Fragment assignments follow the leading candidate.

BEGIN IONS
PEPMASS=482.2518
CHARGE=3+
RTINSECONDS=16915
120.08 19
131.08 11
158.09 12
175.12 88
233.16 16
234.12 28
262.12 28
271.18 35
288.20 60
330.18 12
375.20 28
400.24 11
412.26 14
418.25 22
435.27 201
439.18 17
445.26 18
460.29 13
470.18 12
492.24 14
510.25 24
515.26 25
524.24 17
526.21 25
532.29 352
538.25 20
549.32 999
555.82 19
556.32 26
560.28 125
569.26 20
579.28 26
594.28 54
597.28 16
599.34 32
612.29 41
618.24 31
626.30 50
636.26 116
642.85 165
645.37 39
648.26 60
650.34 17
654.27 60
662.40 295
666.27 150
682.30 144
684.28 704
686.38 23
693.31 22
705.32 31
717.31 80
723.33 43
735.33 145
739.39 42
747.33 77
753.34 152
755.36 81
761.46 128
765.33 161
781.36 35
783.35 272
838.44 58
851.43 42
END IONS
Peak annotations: none
Proposed peptide: unknown
Precursor neutral mass: 1443.734 Da

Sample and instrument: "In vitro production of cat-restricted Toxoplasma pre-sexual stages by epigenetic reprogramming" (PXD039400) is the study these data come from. The study's record names Homo sapiens and Toxoplasma gondii RH. Sample details: strain: RH AP2XII-1 mAID / AP2XI-2 mAID; material: infected human foreskin fibroblast cells; genotype: AP2XII-1 and AP2XI-2 conditional double knockdown (auxin-inducible degron); treatment: indole-3-acetic acid (AP2 depletion); time: 48 h; medium: DMEM with 10% fetal bovine serum. The peptides result from digestion with trypsin. Instrument of acquisition: Q Exactive HF.